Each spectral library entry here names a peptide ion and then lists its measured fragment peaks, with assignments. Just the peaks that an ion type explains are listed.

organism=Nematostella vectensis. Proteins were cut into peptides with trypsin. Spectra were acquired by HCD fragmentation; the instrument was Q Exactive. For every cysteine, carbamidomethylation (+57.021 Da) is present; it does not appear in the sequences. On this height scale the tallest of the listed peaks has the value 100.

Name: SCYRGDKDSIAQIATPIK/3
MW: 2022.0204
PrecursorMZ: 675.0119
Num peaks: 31
147.113 57 y1
173.128 27 int(SI-CO)
183.113 27 int(SI-H2O)
200.103 33 int(AQ)
201.123 21 int(SI)
248.069 22 b2
260.196 17 y2
357.249 70 y3
458.298 32 y4
482.699 18 b8-H2O++
491.705 33 b8++
529.339 33 y5
535.224 33 b9++
591.760 23 b10++
627.283 10 b11++
642.418 48 y6
669.006 23 prec-H2O+++
682.798 15 b12-NH3++
691.308 27 b12++
739.282 26 b6
747.847 17 b13++
770.480 43 y7
783.370 10 b14++
824.884 18 b15-H2O++
833.892 9 b15++
841.515 100 y8
849.377 9 b7-H2O
867.372 19 b7
982.399 24 b8
1041.636 8 y10
1069.439 9 b9
Confidence: firm

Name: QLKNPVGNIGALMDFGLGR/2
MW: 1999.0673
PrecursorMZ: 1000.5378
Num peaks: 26
175.119 10 y1
197.128 10 int(PV)
214.155 16 a2
224.140 8 b2-H2O
242.150 10 b2
352.233 14 b3-H2O
353.217 7 b3-NH3
402.247 8 y4
466.278 13 b4-H2O
467.261 28 b4-NH3
484.289 18 b4
549.315 46 y5
664.345 7 y6
758.899 11 y15++
879.966 19 y17++
908.463 12 y8
979.494 8 y9
991.536 57 prec-H2O++
992.030 100 prec-NH3++
1036.523 38 y10
1149.607 11 y11
1263.643 10 y12
1320.671 39 y13
1434.753 17 b14-NH3
1516.792 78 y15
1630.836 27 y16
Confidence: firm

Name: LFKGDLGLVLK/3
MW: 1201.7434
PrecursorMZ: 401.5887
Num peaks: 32
84.081 24 imm K-NH3
86.097 100 imm L/I
120.081 15 imm F
129.102 61 y1-H2O
130.086 12 y1-NH3
143.118 8 int(LG-CO)
147.113 26 y1
171.113 5 int(LG)
185.165 12 int(LV-CO)
213.160 4 int(LV)
233.165 7 a2
236.679 1 y4++
242.186 3 y2-H2O
260.197 18 y2
261.160 2 b2
270.181 7 int(GLV)
276.170 5 int(FK)
281.155 4 b5++
301.150 4 int(KGD)
359.266 13 y3
446.276 2 b4
448.218 4 int(FKGD)
463.290 3 y9-NH3++
471.803 9 y9++
529.371 10 y5
533.309 4 a5
543.290 2 b5-H2O
545.340 7 y10++
561.302 6 b5
642.455 4 y6
731.408 5 b7
814.503 15 y8
Confidence: firm